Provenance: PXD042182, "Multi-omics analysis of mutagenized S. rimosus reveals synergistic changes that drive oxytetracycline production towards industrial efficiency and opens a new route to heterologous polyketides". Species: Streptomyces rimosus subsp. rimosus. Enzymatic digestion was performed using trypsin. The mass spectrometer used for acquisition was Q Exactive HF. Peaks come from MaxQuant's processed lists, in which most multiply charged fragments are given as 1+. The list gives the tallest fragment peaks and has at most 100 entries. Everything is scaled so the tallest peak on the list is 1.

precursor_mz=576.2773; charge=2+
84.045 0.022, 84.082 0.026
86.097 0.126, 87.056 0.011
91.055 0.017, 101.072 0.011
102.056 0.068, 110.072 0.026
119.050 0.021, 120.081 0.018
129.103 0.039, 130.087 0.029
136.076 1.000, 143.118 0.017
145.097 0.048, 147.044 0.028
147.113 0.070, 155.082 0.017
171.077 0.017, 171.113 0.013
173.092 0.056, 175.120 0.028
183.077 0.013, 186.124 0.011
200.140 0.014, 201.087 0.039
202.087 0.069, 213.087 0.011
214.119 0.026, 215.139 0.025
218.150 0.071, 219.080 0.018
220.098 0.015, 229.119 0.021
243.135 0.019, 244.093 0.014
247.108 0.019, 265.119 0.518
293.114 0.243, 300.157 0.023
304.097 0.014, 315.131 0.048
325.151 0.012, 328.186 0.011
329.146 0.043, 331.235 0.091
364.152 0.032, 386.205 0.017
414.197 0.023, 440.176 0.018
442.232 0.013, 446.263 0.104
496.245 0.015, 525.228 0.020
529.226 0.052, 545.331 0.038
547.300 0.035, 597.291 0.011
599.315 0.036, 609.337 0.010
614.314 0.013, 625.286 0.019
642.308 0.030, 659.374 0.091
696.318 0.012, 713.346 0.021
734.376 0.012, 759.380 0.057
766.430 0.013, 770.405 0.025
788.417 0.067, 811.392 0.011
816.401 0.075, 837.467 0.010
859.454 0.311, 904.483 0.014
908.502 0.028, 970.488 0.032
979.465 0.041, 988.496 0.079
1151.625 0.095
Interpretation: TAYGPDWSVR (confident, 99%)
PTMs: none; Elemental formula: C52H74N14O16; Backbone bonds with an ion: 5 of 9; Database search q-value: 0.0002; Protein: Chloramphenicol phosphotransferase-like protein (SRIMR7_35090, A0ABY3ZDB9); Residues: 144-153; Measured neutral mass: 1150.540 Da
What each peak is: {"136.076": "Y immonium", "145.097": "a2", "155.082": "b2-H2O", "173.092": "b2", "175.120": "y1", "547.300": "y4", "759.380": "y6", "816.401": "y7", "979.465": "y8"}